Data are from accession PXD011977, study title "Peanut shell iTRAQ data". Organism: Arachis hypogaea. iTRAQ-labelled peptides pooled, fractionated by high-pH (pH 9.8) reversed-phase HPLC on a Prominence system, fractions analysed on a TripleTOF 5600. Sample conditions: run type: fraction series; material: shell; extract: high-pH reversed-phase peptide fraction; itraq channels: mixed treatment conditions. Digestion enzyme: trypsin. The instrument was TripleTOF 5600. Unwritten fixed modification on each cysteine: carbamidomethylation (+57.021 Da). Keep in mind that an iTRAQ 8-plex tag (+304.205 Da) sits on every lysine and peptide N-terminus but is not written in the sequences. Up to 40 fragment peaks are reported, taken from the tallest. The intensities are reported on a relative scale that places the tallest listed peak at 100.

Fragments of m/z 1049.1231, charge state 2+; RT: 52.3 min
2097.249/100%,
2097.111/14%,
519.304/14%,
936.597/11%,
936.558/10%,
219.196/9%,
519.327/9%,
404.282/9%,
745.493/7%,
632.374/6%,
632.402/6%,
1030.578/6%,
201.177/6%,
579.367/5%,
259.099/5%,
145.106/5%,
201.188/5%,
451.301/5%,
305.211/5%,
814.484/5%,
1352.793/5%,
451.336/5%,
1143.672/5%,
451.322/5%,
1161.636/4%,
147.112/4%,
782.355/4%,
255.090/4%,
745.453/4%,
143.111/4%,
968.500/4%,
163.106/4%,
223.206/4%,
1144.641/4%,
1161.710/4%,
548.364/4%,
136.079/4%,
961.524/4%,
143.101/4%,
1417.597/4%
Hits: {"VDILSESLPFIQK": "near certain, 99%"}
PTMs: only the fixed ones
Bond coverage: 7 of 12
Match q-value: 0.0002
Fragment matches:
- 451.322: y1
- 579.367: y2
- 936.597: y5
- 1352.793: y9
- 404.282: b1
- 519.304: b2
- 632.402: b3
- 745.493: b4
- 814.484: b5-H2O
- 1030.578: b7-H2O
- 1143.672: b8-H2O
- 2097.249: parent